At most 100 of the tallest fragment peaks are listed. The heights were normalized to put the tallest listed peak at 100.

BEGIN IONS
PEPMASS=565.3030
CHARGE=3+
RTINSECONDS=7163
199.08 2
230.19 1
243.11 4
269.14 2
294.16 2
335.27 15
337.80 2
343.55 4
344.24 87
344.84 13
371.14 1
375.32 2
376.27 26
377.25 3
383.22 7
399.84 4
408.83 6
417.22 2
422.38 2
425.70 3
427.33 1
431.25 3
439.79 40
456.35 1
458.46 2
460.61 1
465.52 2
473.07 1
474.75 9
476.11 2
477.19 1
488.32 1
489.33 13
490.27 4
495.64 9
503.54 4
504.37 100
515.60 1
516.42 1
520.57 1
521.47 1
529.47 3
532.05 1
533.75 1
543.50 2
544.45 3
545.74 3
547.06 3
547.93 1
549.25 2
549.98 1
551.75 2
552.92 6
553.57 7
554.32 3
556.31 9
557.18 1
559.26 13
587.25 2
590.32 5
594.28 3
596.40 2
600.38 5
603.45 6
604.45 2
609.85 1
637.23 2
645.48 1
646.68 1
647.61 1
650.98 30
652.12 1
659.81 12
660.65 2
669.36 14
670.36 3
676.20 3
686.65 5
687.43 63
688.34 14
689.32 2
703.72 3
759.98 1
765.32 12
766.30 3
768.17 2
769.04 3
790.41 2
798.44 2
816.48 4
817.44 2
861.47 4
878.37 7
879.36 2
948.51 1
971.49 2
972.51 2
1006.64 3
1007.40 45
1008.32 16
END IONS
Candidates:
1) [+229.1629]-SC[+57.0215]C[+57.0215]QLEPTLK[+229.1629] (very high)
PTMs: a TMT 6/10/11-plex tag on the N-terminus, carbamidomethylation on C2, carbamidomethylation on C3 and a TMT 6/10/11-plex tag on K10
Mass error: -4.3 ppm
Explained intensity: 74%
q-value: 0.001
Protein match: D-amino-acid oxidase (Dao, O35078)
Position in protein: 261-270
Organism: Rattus norvegicus
Observed mass: 1692.887 Da
Order taken from the database: S1-C3
Peaks accounted for:
344.24  y(4)^2+
376.27  y(1)
377.25  y(1) isotope
408.83  y(5)^2+
439.79  b(5)^2+
465.52  y(6)^2+
489.33  y(2)
490.27  y(2) isotope
495.64  b(6)-18^2+ or b(6)-17^2+
504.37  b(6)^2+
529.47  y(7)^2+
552.92  b(7)^2+
559.26  prec-18^3+
590.32  y(3)
594.28  b(8)-18^2+
603.45  b(8)^2+
637.23  b(3)
650.98  b(9)-18^2+
659.81  b(9)^2+
669.36  y(4)-18
687.43  y(4)
688.34  y(4) isotope
765.32  b(4)
766.30  b(4) isotope
816.48  y(5)
817.44  y(5) isotope
878.37  b(5)
879.36  b(5) isotope
1007.40  b(6)
1008.32  b(6) isotope

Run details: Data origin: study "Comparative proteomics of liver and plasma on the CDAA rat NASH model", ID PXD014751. In terms of species, the sample is from Rattus norvegicus. Recorded for this sample: strain: Han Wistar (RjHan:WI); time: 12 weeks on diet; diet: CDAA and CSAA animals mixed in one TMT plex. Proteolysis: trypsin. How were the spectra acquired? On Orbitrap Fusion Lumos, using CID. MS2 resolution: low (0.5 m/z tolerance).